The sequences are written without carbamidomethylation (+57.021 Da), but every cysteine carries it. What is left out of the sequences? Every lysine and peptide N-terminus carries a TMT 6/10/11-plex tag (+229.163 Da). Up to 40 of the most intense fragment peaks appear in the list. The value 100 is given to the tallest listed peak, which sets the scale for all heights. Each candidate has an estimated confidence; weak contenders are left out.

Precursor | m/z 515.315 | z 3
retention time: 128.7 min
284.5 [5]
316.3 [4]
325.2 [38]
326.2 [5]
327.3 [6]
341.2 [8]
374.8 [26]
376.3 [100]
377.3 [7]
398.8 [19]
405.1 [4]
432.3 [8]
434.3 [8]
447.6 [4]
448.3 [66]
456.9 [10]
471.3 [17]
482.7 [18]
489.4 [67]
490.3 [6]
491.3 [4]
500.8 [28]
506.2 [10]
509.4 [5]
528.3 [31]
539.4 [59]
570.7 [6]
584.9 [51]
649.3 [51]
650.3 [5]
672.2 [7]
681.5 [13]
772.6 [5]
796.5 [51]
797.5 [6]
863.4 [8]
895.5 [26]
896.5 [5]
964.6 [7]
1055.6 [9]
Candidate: IQPLDVCIK (0.99)
PTMs: only the fixed ones
Chemical formula: C64[13C]8H124N14[15N]2O18S
Theoretical neutral mass: 1542.9209 Da
Share of listed intensity explained: 77%
Bond coverage: 6 of 8
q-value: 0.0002
Source protein: Pogo transposable element with ZNF domain (POGZ, Q7Z3K3)
Protein positions: 1261-1269
Species: Homo sapiens
Observed mass: 1542.923 Da
Order not shown by the fragments: I1-Q2, P3-L4
Annotated peaks:
376.3 → y(1)+
489.4 → y(2)+
649.3 → y(3)+
325.2 → y(3)++
374.8 → y(4)++
863.4 → y(5)+
432.3 → y(5)++
471.3 → b(2)+
681.5 → b(4)+
341.2 → b(4)++
796.5 → b(5)+
398.8 → b(5)++
895.5 → b(6)+
448.3 → b(6)++
1055.6 → b(7)+
528.3 → b(7)++
584.9 → b(8)++
509.4 → precursor-H2O+++
377.3 → y(1)+ 13C
490.3 → y(2)+ 13C
650.3 → y(3)+ 13C
797.5 → b(5)+ 13C
896.5 → b(6)+ 13C

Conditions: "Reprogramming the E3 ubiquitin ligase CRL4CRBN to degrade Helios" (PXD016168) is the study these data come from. The sample derives from Homo sapiens. The sample: run type: fraction series; strain: Jurkat; material: cells; health: T-cell acute lymphoblastic leukemia cell line; time: 4 hours; tmt channels: vehicle (DMSO) x3, ALV1 1 µM, ALV2 1 µM; fraction: 4. Proteins were subjected to digestion with trypsin. Peptides were fragmented with CID and the spectra were recorded on Orbitrap Fusion Lumos. Fragment m/z values are accurate only to about 0.5.